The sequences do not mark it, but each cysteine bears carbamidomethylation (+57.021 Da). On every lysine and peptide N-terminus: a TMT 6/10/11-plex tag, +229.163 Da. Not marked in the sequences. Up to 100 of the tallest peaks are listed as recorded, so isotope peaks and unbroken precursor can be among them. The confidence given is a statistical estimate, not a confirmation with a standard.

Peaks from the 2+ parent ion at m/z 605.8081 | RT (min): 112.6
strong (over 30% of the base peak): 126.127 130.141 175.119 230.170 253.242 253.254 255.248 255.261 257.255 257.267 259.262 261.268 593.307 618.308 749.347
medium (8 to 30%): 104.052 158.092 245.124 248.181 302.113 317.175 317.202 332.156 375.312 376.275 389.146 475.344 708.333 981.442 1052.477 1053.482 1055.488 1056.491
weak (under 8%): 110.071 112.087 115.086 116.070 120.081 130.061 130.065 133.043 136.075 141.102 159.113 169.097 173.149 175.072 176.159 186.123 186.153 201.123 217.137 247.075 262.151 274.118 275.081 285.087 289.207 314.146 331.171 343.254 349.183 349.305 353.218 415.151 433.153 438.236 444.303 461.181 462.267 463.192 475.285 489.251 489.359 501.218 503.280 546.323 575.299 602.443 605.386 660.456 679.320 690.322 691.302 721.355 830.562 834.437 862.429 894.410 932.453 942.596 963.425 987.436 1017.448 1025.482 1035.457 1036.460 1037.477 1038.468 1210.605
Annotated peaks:
* 104.052 = imm. M
* 112.087 = imm. R-NH3
* 126.127 = reporter
* 130.141 = reporter
* 158.092 = y1-NH3
* 175.119 = y1
* 230.170 = whole tag
* 245.124 = y2-NH3
* 262.151 = y2
* 289.207 = a1
* 317.202 = b1
* 331.171 = y3-H2O
* 332.156 = y3-NH3
* 349.183 = y3
* 433.153 = internal-WDM
* 462.267 = y4
* 475.285 = a2
* 503.280 = b2
* 575.299 = y5-H2O
* 593.307 = y5
* 618.308 = b3
* 690.322 = y6-H2O
* 691.302 = y6-NH3
* 708.333 = y6
* 721.355 = a4
* 749.347 = b4
* 834.437 = a5
* 862.429 = b5
* 894.410 = y7
* 1210.605 = precursor
Call: SWDMLSSR, 99%
Modified residues: only the fixed ones
Elemental formula: C49[13C]4H84N13[15N]O16S
Bond coverage: 7 of 7
Protein: Membrane magnesium transporter (MGAL_10B045912, A0A8B6G6B2)
Residues: 78-85
Organism: Mytilus galloprovincialis
Observed mass: 1209.602 Da
Stretches of unproven order: none

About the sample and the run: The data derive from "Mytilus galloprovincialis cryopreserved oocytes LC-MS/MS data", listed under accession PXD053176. The sample originates from Mytilus galloprovincialis. Experimental condition: material: oocytes; multiplexed conditions: seawater control, DMSO 1.5 M, ethylene glycol 1.5 M, each cryoprotectant with flash freezing or monitored slow freezing; fraction: 5. The digestion used trypsin. Data were collected on LTQ Orbitrap Elite.